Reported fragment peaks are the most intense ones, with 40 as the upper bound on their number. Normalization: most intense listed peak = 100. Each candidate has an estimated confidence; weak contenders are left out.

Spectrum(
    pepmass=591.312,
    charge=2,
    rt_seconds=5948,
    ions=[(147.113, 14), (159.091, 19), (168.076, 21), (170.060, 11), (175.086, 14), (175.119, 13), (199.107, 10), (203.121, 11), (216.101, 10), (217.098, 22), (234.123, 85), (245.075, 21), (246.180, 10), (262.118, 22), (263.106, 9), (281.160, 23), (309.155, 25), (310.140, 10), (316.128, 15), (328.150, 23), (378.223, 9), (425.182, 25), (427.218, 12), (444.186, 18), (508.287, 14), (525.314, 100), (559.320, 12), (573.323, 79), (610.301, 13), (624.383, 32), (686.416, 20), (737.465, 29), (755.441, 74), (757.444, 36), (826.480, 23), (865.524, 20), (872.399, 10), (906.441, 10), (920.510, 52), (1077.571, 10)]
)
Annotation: 147.113 y1, 246.180 y2, 573.323 y5, 686.416 y6, 757.444 y7, 920.510 y8, 262.118 b2, 425.182 b3, 234.123 a2, 310.140 int PTE-H2O, 328.150 int PTE, 427.218 int PTEV
Likeliest peptide: NFYALPTEVK, probability 0.99
Molecular formula: C56H84N12O16
Bond coverage: 6 of 9
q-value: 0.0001
Protein: 2-oxoglutarate-dependent ethylene/succinate-forming enzyme (B9G79_16060, A0A1Z3NBX3)
Species: Bdellovibrio bacteriovorus
Measured neutral mass: 1180.609 Da
Order taken from the database: N1-F2, P6-E8
Another precursor seems to contribute: WEQLVPPGVR (2+, m/z 590.83): 175.119 y1, 316.128 b2, 444.186 b3, 525.314 y5, 624.383 y6, 737.465 y7, 865.524 y8

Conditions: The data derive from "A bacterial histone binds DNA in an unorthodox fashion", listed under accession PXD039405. Experimental condition: organism: Bdellovibrio bacteriovorus; material: cells; extract: whole cell extract; method: Q Exactive, HCD, 120 min gradient. The sample was digested using trypsin. These are HCD spectra.